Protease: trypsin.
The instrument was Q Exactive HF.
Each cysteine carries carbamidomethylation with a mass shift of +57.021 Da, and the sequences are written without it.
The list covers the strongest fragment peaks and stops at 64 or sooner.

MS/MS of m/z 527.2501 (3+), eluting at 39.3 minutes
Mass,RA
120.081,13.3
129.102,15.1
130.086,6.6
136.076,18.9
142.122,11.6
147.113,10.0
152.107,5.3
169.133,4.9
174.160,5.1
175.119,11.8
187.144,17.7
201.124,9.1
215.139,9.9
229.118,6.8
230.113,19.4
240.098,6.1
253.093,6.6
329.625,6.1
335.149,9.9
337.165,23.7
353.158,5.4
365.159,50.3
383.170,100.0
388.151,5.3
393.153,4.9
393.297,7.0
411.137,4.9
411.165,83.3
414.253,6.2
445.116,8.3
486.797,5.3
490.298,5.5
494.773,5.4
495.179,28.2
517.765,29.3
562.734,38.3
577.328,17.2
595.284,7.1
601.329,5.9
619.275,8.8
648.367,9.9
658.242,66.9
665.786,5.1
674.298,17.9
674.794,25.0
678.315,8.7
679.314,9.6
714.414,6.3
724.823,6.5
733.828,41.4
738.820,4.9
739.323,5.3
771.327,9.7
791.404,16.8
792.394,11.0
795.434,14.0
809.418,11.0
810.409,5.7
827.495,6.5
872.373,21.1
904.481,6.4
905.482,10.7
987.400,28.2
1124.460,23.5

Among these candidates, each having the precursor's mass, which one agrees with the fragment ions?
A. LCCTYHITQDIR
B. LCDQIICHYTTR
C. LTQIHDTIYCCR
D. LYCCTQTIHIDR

Best fit: C
Matched b and y ions: 2 for A, 2 for B, 14 for C and 2 for D.

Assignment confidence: secure
Annotated peaks:
136.076  Y immonium
175.119  y1
187.144  a2
215.139  b2
230.113  int TQ
253.093  int HD
329.625  y4^2+
335.149  y2
495.179  y3
562.734  y8^2+
619.275  y9^2+
658.242  y4
674.298  y10-18^2+
674.794  y10-17^2+
724.823  y11-18^2+
733.828  y11^2+
771.327  y5
791.404  b7-18
792.394  b7-17
809.418  b7
872.373  y6
904.481  b8-18
987.400  y7
1124.460  y8